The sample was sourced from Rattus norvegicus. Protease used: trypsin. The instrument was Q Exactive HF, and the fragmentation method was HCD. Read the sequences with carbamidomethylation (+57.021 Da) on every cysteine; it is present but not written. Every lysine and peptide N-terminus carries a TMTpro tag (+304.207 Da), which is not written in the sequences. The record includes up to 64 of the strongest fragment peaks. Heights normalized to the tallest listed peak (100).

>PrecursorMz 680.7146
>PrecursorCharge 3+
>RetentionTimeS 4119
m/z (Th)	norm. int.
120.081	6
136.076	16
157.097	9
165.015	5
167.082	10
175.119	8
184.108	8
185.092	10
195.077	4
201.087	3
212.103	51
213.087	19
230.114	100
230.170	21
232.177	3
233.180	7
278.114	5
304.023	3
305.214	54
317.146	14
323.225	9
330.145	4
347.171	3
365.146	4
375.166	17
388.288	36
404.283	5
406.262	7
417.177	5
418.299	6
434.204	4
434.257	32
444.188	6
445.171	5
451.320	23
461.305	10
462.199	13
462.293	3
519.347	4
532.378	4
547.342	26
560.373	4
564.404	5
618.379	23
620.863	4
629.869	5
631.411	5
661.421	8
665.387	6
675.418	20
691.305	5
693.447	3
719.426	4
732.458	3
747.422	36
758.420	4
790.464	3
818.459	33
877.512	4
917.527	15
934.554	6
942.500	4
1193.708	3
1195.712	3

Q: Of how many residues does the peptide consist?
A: A total of 13 residues.

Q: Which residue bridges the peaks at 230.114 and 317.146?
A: The step is 87.032; serine (S) has residue mass 87.032 and matches it.

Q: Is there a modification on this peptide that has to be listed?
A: No modification to report.

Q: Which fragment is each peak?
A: 230.114 -> y2+, 305.214 -> whole tag, 212.103 -> y2-H2O+, 747.422 -> b4+, 818.459 -> b5+, 434.257 -> b1+, 547.342 -> b2+, 618.379 -> b3+, 675.418 -> b7++, 213.087 -> y2-NH3+, 375.166 -> internal PNY, 136.076 -> imm. Y, 917.527 -> b6+, 317.146 -> y3+, 462.199 -> y4-H2O+, 185.092 -> internal SP, 167.082 -> internal SP-H2O, 157.097 -> internal SP-CO, 406.262 -> a1+, 691.305 -> y6+, 278.114 -> internal NY, 519.347 -> a2+, 719.426 -> a4+, 532.378 -> internal VK, 365.146 -> internal NYS, 732.458 -> internal EAVK, 790.464 -> a5+, 201.087 -> internal AE

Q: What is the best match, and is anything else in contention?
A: ELAEAVKPNYSPN
P(correct): 0.99

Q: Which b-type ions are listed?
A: b1, b2, b3, b4, b5, b6 and b7.